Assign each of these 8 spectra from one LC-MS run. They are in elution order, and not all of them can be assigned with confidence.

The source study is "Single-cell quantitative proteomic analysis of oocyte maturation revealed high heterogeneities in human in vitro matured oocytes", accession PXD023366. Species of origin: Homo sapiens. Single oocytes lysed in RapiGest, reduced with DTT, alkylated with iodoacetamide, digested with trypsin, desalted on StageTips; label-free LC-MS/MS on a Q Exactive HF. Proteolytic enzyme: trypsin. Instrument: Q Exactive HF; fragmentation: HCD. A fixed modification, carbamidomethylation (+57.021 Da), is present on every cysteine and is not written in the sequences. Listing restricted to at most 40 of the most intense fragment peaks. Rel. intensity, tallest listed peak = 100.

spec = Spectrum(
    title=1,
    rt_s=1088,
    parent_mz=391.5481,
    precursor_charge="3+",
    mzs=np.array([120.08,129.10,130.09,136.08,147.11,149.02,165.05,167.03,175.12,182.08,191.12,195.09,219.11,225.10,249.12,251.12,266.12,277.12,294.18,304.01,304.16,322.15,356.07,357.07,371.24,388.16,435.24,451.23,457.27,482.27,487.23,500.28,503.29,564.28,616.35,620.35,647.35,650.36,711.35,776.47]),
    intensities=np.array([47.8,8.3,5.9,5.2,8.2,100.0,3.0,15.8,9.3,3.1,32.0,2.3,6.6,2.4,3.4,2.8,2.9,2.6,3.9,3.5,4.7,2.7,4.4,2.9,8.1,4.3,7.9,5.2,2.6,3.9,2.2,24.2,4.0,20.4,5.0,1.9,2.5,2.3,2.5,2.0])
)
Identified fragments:
ion	m/z
immonium F	120.08
y1-H2O	129.10
y1-NH3	130.09
y1	147.11
y2	294.18
y7²⁺	457.27
y6	776.47
Peptide: MAGHQLLQFK [65%]

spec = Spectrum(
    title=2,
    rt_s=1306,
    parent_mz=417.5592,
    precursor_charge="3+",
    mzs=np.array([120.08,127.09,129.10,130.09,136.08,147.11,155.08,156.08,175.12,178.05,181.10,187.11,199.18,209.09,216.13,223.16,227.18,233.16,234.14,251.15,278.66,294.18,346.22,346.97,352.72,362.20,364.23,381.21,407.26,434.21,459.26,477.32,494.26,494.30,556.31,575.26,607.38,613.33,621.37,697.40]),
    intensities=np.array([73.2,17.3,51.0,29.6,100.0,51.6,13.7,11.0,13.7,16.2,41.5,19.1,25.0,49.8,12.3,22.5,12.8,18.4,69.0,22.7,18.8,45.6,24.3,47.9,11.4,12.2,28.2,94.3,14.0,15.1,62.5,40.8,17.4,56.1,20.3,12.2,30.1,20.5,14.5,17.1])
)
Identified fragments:
ion	m/z
y1-H2O	129.10
y1-NH3	130.09
immonium Y	136.08
y1	147.11
y2-NH3	187.11
y6²⁺	278.66
y4	362.20
y5	459.26
y6	556.31
y7	613.33
Peptide: NILMYGPPGTGK with an M+3 precursor [85%]
PTMs: none | Molecular formula: C56H90N14O16S | Calculated mass: 1246.6380 Da

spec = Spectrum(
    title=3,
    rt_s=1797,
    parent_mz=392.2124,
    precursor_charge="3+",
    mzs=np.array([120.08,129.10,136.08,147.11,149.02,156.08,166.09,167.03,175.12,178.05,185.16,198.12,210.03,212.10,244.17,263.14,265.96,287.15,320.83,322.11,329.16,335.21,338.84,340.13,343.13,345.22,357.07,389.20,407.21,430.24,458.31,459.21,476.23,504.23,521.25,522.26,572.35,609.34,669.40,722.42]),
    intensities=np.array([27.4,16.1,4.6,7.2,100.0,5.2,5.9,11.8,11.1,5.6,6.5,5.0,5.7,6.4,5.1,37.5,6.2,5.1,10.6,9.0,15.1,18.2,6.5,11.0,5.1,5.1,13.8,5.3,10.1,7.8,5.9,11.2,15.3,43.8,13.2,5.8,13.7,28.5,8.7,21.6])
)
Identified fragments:
ion	m/z
immonium F	120.08
y1	175.12
y7²⁺	430.24
y9-H2O²⁺	522.26
y5	609.34
y6	722.42
Peptide: LSN(deam)HISSLFR [70%]

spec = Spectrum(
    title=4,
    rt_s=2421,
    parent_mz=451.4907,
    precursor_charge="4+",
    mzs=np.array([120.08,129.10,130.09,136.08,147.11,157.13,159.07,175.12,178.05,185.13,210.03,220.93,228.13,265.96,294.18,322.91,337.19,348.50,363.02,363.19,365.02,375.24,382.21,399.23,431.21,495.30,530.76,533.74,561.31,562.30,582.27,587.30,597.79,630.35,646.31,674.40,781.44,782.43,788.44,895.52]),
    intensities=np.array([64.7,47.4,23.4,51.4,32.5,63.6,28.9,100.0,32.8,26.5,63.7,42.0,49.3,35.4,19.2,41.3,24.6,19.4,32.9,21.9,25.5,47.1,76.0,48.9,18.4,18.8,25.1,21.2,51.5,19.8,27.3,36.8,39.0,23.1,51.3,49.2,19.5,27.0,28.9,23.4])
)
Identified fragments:
ion	m/z
y1-H2O	129.10
y1-NH3	130.09
y1	147.11
y3	363.19
b4-NH3	382.21
b4	399.23
b5-NH3	495.30
b11²⁺	530.76
b12²⁺	587.30
y12²⁺	597.79
y6	630.35
y13²⁺	646.31
Peptide: KGVNLPGAAVDLPAVSEK with a potassium ion in place of a proton (+37.956 Da); the site is not settled [40%]

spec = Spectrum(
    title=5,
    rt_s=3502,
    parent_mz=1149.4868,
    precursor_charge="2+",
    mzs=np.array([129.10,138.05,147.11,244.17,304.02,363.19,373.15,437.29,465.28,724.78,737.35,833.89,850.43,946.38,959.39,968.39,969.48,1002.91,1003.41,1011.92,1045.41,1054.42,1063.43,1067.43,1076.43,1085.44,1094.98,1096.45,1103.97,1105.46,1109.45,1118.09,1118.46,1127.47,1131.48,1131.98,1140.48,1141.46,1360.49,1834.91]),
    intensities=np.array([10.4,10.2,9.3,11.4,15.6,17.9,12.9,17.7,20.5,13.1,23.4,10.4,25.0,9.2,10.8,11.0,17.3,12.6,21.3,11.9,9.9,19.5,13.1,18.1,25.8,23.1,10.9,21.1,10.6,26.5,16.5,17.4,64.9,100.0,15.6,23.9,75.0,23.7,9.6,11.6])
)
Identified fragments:
ion	m/z
y1-H2O	129.10
y1	147.11
y3	363.19
b3-H2O	373.15
b12²⁺	724.78
y6	737.35
y7	850.43
b16-H2O²⁺	959.39
b16²⁺	968.39
b17-H2O²⁺	1002.91
y8	1003.41
b17²⁺	1011.92
b18-H2O²⁺	1067.43
b18²⁺	1076.43
precursor-H2O²⁺	1140.48
Peptide: EFNAETFTFHADICTLSEK with a calcium ion in place of two protons (+37.947 Da) (unlocalised) [40%]

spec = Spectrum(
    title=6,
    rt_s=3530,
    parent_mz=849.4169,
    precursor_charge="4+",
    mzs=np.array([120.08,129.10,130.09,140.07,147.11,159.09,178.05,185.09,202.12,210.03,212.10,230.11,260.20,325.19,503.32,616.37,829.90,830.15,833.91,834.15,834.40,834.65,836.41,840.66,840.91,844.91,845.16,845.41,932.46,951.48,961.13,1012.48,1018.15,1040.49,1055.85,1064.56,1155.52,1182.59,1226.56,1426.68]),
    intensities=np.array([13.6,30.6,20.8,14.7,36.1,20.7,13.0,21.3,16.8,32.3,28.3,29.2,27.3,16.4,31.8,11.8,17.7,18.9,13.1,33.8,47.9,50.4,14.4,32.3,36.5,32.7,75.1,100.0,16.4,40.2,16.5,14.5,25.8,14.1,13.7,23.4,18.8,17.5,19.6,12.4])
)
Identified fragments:
ion	m/z
immonium F	120.08
y1-H2O	129.10
y1-NH3	130.09
y1	147.11
a2	202.12
b2-H2O	212.10
b2	230.11
y2	260.20
b3-H2O	325.19
y5	503.32
b24³⁺	834.40
precursor-H2O⁴⁺	844.91
precursor-NH3⁴⁺	845.16
precursor-NH3⁴⁺ M+1	845.41
y9	951.48
y27³⁺	961.13
y29³⁺	1018.15
y19²⁺	1040.49
y30³⁺	1055.85
y10	1064.56
Peptide: QTIGNSCGTIGLIHAVANNQDKLGFEDGSVLK and a calcium ion in place of two protons (+37.947 Da), position not fixed by the fragments [40%]

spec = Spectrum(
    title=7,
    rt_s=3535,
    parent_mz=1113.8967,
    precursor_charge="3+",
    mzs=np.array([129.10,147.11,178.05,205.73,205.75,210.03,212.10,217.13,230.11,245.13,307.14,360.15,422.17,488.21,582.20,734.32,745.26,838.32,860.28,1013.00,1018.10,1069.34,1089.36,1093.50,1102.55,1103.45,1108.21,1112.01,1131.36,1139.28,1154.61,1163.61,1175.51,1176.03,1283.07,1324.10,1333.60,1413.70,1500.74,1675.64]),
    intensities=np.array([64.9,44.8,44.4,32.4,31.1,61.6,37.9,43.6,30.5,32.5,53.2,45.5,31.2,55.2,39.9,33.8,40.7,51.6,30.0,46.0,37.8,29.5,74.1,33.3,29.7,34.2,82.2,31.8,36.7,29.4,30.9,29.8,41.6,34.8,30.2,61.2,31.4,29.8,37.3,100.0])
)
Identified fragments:
ion	m/z
y1-H2O	129.10
y1	147.11
b2-H2O	212.10
b2	230.11
y19²⁺	1013.00
precursor-NH3³⁺	1108.21
y22²⁺	1154.61
y27²⁺	1413.70
Peptide: QTIGNSCGTIGLIHAVANN(-nh3)QDKLGFEDGSVLK [15%]; else QTIGNSCGTIGLIHAVAN(-nh3)NQDKLGFEDGSVLK [15%]; else QTIGNSCGTIGLIHAVANNQ(-nh3)DKLGFEDGSVLK [5%]
Positional isomers that this scan does not fully resolve.

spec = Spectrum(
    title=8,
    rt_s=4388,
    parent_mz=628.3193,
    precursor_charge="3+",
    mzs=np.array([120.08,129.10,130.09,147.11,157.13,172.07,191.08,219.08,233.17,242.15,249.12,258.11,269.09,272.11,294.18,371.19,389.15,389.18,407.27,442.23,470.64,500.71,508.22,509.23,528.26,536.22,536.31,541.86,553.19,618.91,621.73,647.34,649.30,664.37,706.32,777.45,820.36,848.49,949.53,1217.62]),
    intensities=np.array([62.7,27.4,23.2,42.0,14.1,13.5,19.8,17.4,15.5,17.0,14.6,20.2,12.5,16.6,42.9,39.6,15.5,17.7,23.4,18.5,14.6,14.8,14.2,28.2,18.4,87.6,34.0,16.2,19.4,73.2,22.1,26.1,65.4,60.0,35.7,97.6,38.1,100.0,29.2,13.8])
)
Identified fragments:
ion	m/z
immonium F	120.08
y1-H2O	129.10
y1-NH3	130.09
y1	147.11
internal-GN	172.07
internal-IQ	242.15
internal-QE	258.11
y2	294.18
internal-IQE	371.19
b4	389.15
internal-SAT(-h2o)F	389.18
y3	407.27
internal-AIQE	442.23
a5	508.22
b5	536.22
y4	536.31
y5-NH3	647.34
b6	649.30
y5	664.37
b7	706.32
y6	777.45
b8	820.36
y7	848.49
y8	949.53
y11-NH3	1217.62
Peptide: M(ox)SAT(-h2o)FIGNNTAIQELFK [45%]; else M(ox)S(-h2o)ATFIGNNTAIQELFK [40%]
Positional isomers that this scan does not fully resolve.